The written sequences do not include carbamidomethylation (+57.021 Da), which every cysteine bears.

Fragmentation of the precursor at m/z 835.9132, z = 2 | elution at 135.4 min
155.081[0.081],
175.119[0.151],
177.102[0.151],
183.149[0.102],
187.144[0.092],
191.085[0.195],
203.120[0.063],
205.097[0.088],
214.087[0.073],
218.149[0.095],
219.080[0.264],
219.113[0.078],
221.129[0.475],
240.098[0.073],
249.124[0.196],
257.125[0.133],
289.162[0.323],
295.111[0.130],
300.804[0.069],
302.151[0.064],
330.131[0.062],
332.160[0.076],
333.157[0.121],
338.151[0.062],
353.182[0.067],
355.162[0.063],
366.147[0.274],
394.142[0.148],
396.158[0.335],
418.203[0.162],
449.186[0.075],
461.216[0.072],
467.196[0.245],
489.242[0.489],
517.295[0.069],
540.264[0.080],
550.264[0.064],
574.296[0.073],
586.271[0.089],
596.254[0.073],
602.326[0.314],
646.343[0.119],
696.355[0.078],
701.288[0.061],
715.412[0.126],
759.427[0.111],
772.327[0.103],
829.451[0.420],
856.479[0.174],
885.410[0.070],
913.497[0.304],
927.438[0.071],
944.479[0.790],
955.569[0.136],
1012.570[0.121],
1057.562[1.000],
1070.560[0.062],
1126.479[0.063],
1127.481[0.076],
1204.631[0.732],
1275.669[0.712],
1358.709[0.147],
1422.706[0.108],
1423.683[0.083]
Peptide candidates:
  TFM[Oxidation]AFLDNLLAENR, probability 99%
Mods: oxidation on M3
Monoisotopic mass: 1669.8134 Da
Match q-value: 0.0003
Stretches of unproven order: T1-F2
Explained peaks:
1057.562: y9
944.479: y8
1204.631: y10
1275.669: y11
489.242: y4
221.129: a2
829.451: y7
396.158: b3
289.162: y2
602.326: y5
366.147: internal-FM[Oxidation]A
219.080: internal-M[Oxidation]A
467.196: b4
249.124: b2
191.085: internal-M[Oxidation]A-CO
418.203: y3
175.119: y1
1358.709: y12-CH4SO
295.111: internal-FM[Oxidation]
715.412: y6
1422.706: y12
219.113: internal-AF
332.160: b3-CH4SO
449.186: b4-H2O
596.254: b5-H2O
550.264: b5-CH4SO

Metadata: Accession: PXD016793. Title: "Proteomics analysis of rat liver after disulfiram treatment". The origin of the sample is Rattus norvegicus. Sample details: strain: Sprague-Dawley; material: liver; treatment: none (standard diet alone); dose: 0 mg/kg body weight; medium: standard diet; time: 12 weeks. The enzyme used for digestion was trypsin. Data were collected with HCD fragmentation on Q Exactive.